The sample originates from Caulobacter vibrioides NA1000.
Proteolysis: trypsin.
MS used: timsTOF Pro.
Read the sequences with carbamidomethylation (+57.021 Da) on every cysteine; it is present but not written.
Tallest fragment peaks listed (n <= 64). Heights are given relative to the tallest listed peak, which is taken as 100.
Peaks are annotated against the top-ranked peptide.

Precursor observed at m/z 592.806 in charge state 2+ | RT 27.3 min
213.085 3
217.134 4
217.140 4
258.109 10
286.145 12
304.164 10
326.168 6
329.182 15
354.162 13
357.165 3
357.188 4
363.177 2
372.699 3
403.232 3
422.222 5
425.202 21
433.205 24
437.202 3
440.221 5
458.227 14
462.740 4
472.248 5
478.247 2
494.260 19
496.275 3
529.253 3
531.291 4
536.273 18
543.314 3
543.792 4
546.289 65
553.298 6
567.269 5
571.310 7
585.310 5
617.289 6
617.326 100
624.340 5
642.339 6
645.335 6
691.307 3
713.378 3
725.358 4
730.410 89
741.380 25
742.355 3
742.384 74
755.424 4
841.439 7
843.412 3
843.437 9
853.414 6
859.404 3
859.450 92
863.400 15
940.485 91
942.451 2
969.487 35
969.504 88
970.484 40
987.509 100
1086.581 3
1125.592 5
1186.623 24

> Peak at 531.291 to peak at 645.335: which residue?
They sit 114.044 apart, and that matches asparagine (N) (residue mass 114.043).

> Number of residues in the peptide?
Residue count: 10.

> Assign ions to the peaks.
* 403.23 = y3
* 531.29 = y4
* 645.34 = y5
* 742.38 = y6
* 843.44 = y7
* 422.22 = y7++
* 940.49 = y8
* 536.27 = y9++
* 725.36 = y6-NH3
* 217.14 = a2

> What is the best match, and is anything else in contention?
LMPTPNQLDR [very strong]